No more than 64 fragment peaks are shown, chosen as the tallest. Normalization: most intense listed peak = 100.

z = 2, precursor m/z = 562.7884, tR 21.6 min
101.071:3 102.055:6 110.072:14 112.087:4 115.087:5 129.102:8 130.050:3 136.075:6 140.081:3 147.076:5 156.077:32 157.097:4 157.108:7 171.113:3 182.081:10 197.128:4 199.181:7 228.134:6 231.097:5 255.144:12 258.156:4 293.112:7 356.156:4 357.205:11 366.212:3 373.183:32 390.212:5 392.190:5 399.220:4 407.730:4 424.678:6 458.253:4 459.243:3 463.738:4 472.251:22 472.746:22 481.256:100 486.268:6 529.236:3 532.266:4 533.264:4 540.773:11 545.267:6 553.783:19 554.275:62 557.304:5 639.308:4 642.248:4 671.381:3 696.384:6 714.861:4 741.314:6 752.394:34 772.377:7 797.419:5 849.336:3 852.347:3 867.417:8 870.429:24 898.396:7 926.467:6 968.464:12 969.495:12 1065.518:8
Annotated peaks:
182.081 y1 +Y
639.308 y5
752.394 y6 +I
867.417 y7 +D
968.464 y8 +T
258.156 b2 +RT
373.183 b3 +D
486.268 b4 +I
557.304 b5 +A
357.205 b6++ +R
407.730 b7++ +T
472.251 b8++ +E
293.112 y2-H2O
356.156 b3-NH3
696.384 b6-NH3
797.419 b7-NH3
399.220 b7-NH3++
926.467 b8-NH3
463.738 b8-NH3++
553.783 p-H2O++
554.275 p-NH3++
231.097 internal TE
102.055 immonium E
112.087 immonium R-NH3
136.075 immonium Y
Likeliest peptide: RTDIARTEY
Est. probability: 0.99
Molecular formula: C47H77N15O17
Theoretical neutral mass: 1123.5622 Da
Precursor mass error: +0.1 ppm
Cleavages seen: 8 of 8
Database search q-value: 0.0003
Source protein: Cytoplasmic dynein 1 heavy chain 1 (DYNC1H1, Q14204)
Position in protein: 3544-3552
Species: Homo sapiens
Neutral mass: 1123.562 Da
Order taken from the database: none

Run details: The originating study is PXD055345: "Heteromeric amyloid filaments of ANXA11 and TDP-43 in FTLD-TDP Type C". Origin (species): Homo sapiens. Sarkosyl-insoluble filaments, HFIP disassembly, urea, reduction/alkylation, chymotrypsin digestion, STAGE-tip fractionation (5-60% MeCN), nanoLC C18, Q Exactive Plus, DDA top15. Recorded for this sample: material: prefrontal cortex, sarkosyl-insoluble filament extract; clinical group: FTLD-TDP type C; extract: sarkosyl-insoluble, chymotrypsin digest; fraction: 1. Proteins were cut into peptides with chymotrypsin. The fragmentation method was HCD, and the measurements were made on Q Exactive Plus.